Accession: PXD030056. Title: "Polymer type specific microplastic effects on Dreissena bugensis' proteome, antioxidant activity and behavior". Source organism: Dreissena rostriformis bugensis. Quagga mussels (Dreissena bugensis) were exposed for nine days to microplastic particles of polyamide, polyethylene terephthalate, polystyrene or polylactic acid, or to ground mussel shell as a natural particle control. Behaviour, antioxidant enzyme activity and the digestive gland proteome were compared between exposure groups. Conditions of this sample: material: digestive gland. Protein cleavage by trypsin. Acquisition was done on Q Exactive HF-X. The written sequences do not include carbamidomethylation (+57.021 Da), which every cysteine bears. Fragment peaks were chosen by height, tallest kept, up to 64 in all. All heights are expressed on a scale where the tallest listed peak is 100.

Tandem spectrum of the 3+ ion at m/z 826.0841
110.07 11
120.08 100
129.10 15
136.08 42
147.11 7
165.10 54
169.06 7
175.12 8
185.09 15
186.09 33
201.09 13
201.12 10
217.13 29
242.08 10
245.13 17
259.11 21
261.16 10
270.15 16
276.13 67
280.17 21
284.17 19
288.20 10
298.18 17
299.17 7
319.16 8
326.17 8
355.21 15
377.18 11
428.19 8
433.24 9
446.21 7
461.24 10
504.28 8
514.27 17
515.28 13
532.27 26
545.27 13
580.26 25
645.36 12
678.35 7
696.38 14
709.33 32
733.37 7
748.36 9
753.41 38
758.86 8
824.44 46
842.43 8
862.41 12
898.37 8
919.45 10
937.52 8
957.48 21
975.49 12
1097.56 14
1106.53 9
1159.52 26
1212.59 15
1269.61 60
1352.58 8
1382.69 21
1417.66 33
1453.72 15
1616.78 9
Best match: FQTSVPSIYAIGDCIAGPMLAHK
Assignment confidence: near certain, 99%
Modifications: only the fixed ones; Molecular formula: C111H174N28O32S2; Calculated monoisotopic mass: 2475.2290 Da; Precursor mass error: +0.6 ppm; Protein: Dihydrolipoyl dehydrogenase (DPMN_117738, A0A9D4GJK4); Protein positions: 340-362; Neutral mass: 2475.230 Da; Stretches of unproven order: F1-Q2, S4-V5, P6-I8, P18-L20
Marked peaks: 110.07 (imm. H); 120.08 (imm. F); 129.10 (y1-H2O); 136.08 (imm. Y); 147.11 (y1); 185.09 (int PS); 201.12 (int SI); 259.11 (b2-NH3); 276.13 (b2); 280.17 (int PSI-H2O); 284.17 (y2); 298.18 (int PSI); 355.21 (y3); 377.18 (b3); 446.21 (b4-H2O); 461.24 (int PSIY); 532.27 (int PSIYA); 545.27 (b5-H2O); 645.36 (int PSIYAI); 696.38 (y6); 753.41 (y7); 824.44 (y8); 842.43 (b8-H2O); 937.52 (y9); 957.48 (y18++); 1097.56 (y10); 1212.59 (y11); 1269.61 (y12); 1382.69 (y13); 1453.72 (y14); 1616.78 (y15)